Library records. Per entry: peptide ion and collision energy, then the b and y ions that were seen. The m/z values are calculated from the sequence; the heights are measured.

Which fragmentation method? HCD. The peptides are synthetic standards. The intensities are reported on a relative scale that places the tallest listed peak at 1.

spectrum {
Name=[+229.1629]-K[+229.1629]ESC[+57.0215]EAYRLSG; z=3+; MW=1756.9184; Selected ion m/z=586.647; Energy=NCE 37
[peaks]
1. 163.071(0.31) y2
2. 276.155(0.05) y3
3. 294.218(0.20) b1(2+)
4. 358.739(0.44) b2(2+)
5. 402.255(0.18) b3(2+)
6. 432.257(0.06) y4
7. 482.270(0.24) b4(2+)
8. 546.792(0.81) b5(2+)
9. 582.310(1.00) b6(2+)
10. 595.320(0.08) y5
11. 663.842(0.25) b7(2+)
12. 666.357(0.23) y6
13. 716.471(0.01) b2
14. 795.400(0.09) y7
15. 955.430(0.07) y8
16. 1042.462(0.16) y9
17. 1092.576(0.01) b5
18. 1163.613(0.02) b6
19. 1171.505(0.11) y10
}

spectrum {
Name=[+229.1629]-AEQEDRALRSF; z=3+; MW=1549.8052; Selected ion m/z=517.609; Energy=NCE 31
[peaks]
1. 166.086(0.10) y1
2. 253.118(0.10) y2
3. 301.207(0.08) b1
4. 375.224(0.49) y6(2+)
5. 409.219(0.08) y3
6. 430.250(0.28) b2
7. 432.738(1.00) y7(2+)
8. 479.743(0.15) b6(2+)
9. 515.262(0.10) b7(2+)
10. 522.303(0.15) y4
11. 558.308(0.28) b3
12. 561.289(0.26) y9(2+)
13. 571.804(0.13) b8(2+)
14. 593.341(0.28) y5
15. 625.810(0.08) y10(2+)
16. 687.351(0.56) b4
17. 802.378(0.31) b5
}

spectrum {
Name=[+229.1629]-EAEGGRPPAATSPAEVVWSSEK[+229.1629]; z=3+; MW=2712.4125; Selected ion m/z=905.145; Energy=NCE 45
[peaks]
1. 359.213(0.72) b1
2. 376.276(1.00) y1
3. 415.222(0.09) b6(2+)
4. 430.250(0.33) b2
5. 505.318(0.24) y2
6. 547.793(0.03) b9(2+)
7. 559.292(0.43) b3
8. 583.312(0.07) b10(2+)
9. 592.350(0.35) y3
10. 616.314(0.19) b4
11. 633.836(0.09) b11(2+)
12. 673.335(0.27) b5
13. 677.352(0.18) b12(2+)
14. 679.382(0.49) y4
15. 725.878(0.11) b13(2+)
16. 761.397(0.30) b14(2+)
17. 825.918(0.61) b15(2+)
18. 829.437(0.18) b6
19. 865.462(0.31) y5
20. 875.452(0.15) b16(2+)
21. 894.472(0.03) y15(2+)
22. 964.530(0.11) y6
23. 1169.579(0.03) b21(2+)
24. 1266.664(0.05) b11
25. 1353.696(0.03) b12
26. 1650.828(0.03) b15
}

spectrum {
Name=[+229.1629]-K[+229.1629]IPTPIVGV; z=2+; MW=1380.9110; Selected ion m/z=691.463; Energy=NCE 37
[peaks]
1. 118.086(0.01) y1
2. 175.108(0.06) y2
3. 274.176(0.06) y3
4. 449.810(0.64) b4(2+)
5. 498.336(0.06) b5(2+)
6. 554.878(1.00) b6(2+)
7. 587.428(0.18) b1
8. 604.413(0.32) b7(2+)
9. 632.923(0.12) b8(2+)
10. 700.512(0.17) b2
11. 898.613(0.11) b4
12. 1108.749(0.04) b6
}

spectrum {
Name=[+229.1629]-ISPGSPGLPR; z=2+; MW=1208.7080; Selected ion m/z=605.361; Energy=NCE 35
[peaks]
1. 175.119(0.22) y1
2. 272.172(0.30) y2
3. 343.254(0.89) b1
4. 385.256(0.03) y3
5. 430.286(0.67) b2
6. 442.277(0.02) y4
7. 539.330(0.23) y5
8. 584.361(0.18) b4
9. 626.362(0.04) y6
10. 671.393(0.38) b5
11. 683.383(0.10) y7
12. 780.436(0.71) y8
13. 825.467(0.46) b7
14. 867.468(1.00) y9
15. 938.551(0.33) b8
}

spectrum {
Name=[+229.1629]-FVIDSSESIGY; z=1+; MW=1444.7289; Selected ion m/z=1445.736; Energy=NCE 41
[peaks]
1. 239.103(0.01) y2
2. 377.239(1.00) b1
3. 476.307(0.52) b2
4. 589.391(0.14) b3
5. 704.418(0.46) b4
6. 791.450(0.12) b5
7. 878.482(0.07) b6
8. 1007.525(0.06) b7
9. 1094.557(0.01) b8
}

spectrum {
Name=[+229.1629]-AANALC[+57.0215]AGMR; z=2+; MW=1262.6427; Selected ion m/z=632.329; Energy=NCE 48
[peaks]
1. 175.119(0.74) y1
2. 301.207(0.54) b1
3. 306.159(0.07) y2
4. 363.181(0.12) y3
5. 372.244(0.34) b2
6. 434.218(0.16) y4
7. 486.287(1.00) b3
8. 557.324(0.98) b4
9. 594.249(0.07) y5
10. 670.409(0.31) b5
11. 707.333(0.04) y6
12. 778.370(0.05) y7
13. 830.439(0.10) b6
14. 892.413(0.04) y8
15. 901.476(0.02) b7
16. 958.498(0.02) b8
17. 963.450(0.06) y9
}

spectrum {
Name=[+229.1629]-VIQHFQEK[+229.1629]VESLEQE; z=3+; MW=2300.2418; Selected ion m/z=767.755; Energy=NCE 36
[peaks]
1. 148.060(0.13) y1
2. 276.119(0.11) y2
3. 329.239(0.23) b1
4. 354.224(0.70) b4(2+)
5. 405.162(0.02) y3
6. 427.758(0.26) b5(2+)
7. 442.323(0.28) b2
8. 491.787(0.22) b6(2+)
9. 556.309(0.17) b7(2+)
10. 570.381(1.00) b3
11. 707.440(0.33) b4
12. 734.937(0.21) b8(2+)
13. 784.472(0.13) b9(2+)
14. 848.993(0.22) b10(2+)
15. 854.509(0.05) b5
16. 892.509(0.18) b11(2+)
17. 949.051(0.09) b12(2+)
18. 982.567(0.02) b6
19. 1013.572(0.14) b13(2+)
20. 1077.602(0.03) b14(2+)
21. 1111.610(0.03) b7
22. 1190.647(0.03) y8
23. 1319.689(0.03) y9
24. 1447.748(0.02) y10
}

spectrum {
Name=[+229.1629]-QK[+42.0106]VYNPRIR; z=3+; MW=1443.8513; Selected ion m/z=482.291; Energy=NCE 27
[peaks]
1. 175.119(1.00) y1
2. 264.671(0.65) b2(2+)
3. 271.182(0.37) y4(2+)
4. 288.203(0.09) y2
5. 314.205(0.37) b3(2+)
6. 328.204(0.05) y5(2+)
7. 358.229(0.16) b1
8. 395.737(0.11) b4(2+)
9. 409.735(0.06) y6(2+)
10. 452.758(0.05) b5(2+)
11. 459.269(0.16) y7(2+)
12. 528.334(0.70) b2
13. 541.357(0.22) y4
14. 544.322(0.27) y8(2+)
15. 579.335(0.66) b7(2+)
16. 627.403(0.91) b3
17. 635.877(0.54) b8(2+)
18. 655.400(0.11) y5
19. 790.466(0.17) b4
20. 818.463(0.06) y6
21. 904.509(0.11) b5
}

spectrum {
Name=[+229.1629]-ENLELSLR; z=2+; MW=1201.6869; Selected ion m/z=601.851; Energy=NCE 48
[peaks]
1. 175.119(1.00) y1
2. 288.203(0.12) y2
3. 359.213(0.40) b1
4. 375.235(0.09) y3
5. 473.256(0.76) b2
6. 488.319(0.22) y4
7. 586.340(0.42) b3
8. 617.362(0.05) y5
9. 715.382(0.53) b4
10. 730.446(0.03) y6
11. 828.466(0.09) b5
12. 844.489(0.06) y7
13. 915.498(0.02) b6
}

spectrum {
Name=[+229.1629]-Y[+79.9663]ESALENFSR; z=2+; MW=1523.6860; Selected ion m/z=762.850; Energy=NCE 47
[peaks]
1. 175.119(1.00) y1
2. 262.151(0.26) y2
3. 383.198(0.13) y6(2+)
4. 409.219(0.18) y3
5. 473.200(0.47) b1
6. 523.262(0.47) y4
7. 602.242(0.34) b2
8. 652.305(0.11) y5
9. 689.274(0.56) b3
10. 760.312(0.87) b4
11. 765.389(0.09) y6
12. 836.426(0.11) y7
13. 873.396(0.31) b5
14. 923.458(0.14) y8
15. 1002.438(0.16) b6
16. 1052.501(0.09) y9
17. 1116.481(0.07) b7
}

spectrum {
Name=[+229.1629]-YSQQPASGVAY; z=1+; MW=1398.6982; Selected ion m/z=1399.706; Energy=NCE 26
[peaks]
1. 393.234(0.06) b1
2. 480.266(0.04) b2
3. 608.324(0.17) b3
4. 664.330(0.20) y7
5. 736.383(1.00) b4
6. 792.389(0.04) y8
7. 833.435(0.04) b5
8. 904.473(0.26) b6
9. 920.447(0.01) y9
10. 991.505(0.29) b7
11. 1007.479(0.04) y10
12. 1048.526(0.21) b8
13. 1147.594(0.64) b9
14. 1218.632(0.50) b10
}

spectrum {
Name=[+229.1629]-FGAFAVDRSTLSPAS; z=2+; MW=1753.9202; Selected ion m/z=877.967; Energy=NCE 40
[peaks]
1. 106.050(0.02) y1
2. 177.087(0.09) y2
3. 274.140(0.83) y3
4. 361.172(0.22) y4
5. 377.239(0.74) b1
6. 434.260(0.69) b2
7. 505.297(0.78) b3
8. 547.303(0.18) b8(2+)
9. 552.288(0.01) y11(2+)
10. 590.819(0.04) b9(2+)
11. 641.343(0.14) b10(2+)
12. 652.366(0.78) b4
13. 697.885(0.08) b11(2+)
14. 723.403(1.00) b5
15. 741.401(0.12) b12(2+)
16. 789.927(0.04) b13(2+)
17. 818.437(0.74) y8
18. 822.471(0.41) b6
19. 825.446(0.07) b14(2+)
20. 933.464(0.08) y9
21. 937.498(0.44) b7
22. 1032.532(0.06) y10
23. 1093.599(0.01) b8
24. 1103.569(0.10) y11
25. 1250.638(0.09) y12
26. 1281.679(0.03) b10
27. 1321.675(0.06) y13
28. 1378.696(0.18) y14
29. 1394.763(0.02) b11
30. 1481.795(0.02) b12
}